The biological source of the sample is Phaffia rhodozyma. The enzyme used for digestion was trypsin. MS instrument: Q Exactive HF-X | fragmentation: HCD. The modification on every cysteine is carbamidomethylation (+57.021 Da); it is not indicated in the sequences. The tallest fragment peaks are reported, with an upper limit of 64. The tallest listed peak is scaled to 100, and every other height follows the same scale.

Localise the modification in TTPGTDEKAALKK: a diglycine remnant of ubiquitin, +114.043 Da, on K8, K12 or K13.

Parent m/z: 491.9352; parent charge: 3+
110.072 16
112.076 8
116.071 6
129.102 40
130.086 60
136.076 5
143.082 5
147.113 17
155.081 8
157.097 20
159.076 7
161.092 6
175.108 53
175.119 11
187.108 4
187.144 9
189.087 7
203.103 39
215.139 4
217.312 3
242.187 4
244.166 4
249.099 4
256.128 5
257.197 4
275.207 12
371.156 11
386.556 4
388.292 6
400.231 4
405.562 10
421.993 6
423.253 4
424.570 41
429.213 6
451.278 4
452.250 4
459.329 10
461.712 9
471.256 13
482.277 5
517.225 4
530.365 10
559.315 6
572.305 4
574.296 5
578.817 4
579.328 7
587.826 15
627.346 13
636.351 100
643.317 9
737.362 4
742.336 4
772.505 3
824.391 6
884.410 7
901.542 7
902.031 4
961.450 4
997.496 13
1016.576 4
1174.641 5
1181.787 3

Take y2 at 275.207, y4 at 459.329 and y5 at 530.365: this evidence fits K8 and not K12. The ions y1 at 147.113, y2 at 275.207 and y4 at 459.329 fit K8 and not K13. Modified at K8: TTPGTDEK[+114.0429]AALKK.

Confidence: near certain, 99%
Ions assigned: 129.102 = y1-H2O, 130.086 = y1-NH3, 143.082 = int(AA), 147.113 = y1, 155.081 = int(PG), 159.076 = int(GT), 175.108 = a2, 203.103 = b2, 242.187 = int(LK), 256.128 = int(TPG), 257.197 = y2-H2O, 275.207 = y2, 371.156 = int(PGTD), 388.292 = y3, 424.570 = y11+++, 451.278 = y7++, 459.329 = y4, 530.365 = y5, 559.315 = y9++, 578.817 = y10-H2O++, 587.826 = y10++, 627.346 = y11-H2O++, 636.351 = y11++, 742.336 = int(PGTDEK[+114.0429]), 772.505 = y6, 901.542 = y7, 1016.576 = y8, 1174.641 = y10